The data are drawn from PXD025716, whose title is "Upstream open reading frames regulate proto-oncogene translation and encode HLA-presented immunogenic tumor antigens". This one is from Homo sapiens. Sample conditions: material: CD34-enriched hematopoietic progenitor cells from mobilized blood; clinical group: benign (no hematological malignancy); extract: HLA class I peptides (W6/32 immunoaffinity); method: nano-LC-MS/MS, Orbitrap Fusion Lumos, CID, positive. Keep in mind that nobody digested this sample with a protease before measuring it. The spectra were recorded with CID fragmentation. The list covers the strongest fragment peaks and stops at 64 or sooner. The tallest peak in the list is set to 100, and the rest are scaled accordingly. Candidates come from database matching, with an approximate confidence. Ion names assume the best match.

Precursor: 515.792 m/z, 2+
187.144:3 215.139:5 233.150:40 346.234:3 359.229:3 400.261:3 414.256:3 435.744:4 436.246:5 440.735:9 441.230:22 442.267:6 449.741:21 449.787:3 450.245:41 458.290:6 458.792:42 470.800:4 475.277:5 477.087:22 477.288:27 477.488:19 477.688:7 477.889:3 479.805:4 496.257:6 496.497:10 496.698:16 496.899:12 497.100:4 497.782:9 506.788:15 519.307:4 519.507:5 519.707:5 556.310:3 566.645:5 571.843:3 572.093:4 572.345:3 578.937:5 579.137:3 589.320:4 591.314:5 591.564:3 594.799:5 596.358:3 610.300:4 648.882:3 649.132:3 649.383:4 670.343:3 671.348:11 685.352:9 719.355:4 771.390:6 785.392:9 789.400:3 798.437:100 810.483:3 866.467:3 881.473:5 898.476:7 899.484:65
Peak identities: 233.150 y2, 346.234 y3, 475.277 y4, 589.320 y5, 789.400 y7, 442.267 b4, 556.310 b5, 685.352 b6, 798.437 b7, 899.484 b8, 450.245 b8++, 215.139 y2-H2O, 771.390 y7-H2O, 881.473 b8-H2O, 506.788 parent-H2O++
Peptide candidates:
1. KLAENEITL [secure, 99%]
Modified residues: none; Formula: C45H79N11O16; Theoretical neutral mass: 1029.5706 Da; Share of listed intensity explained: 45%; Protein's organism: Homo sapiens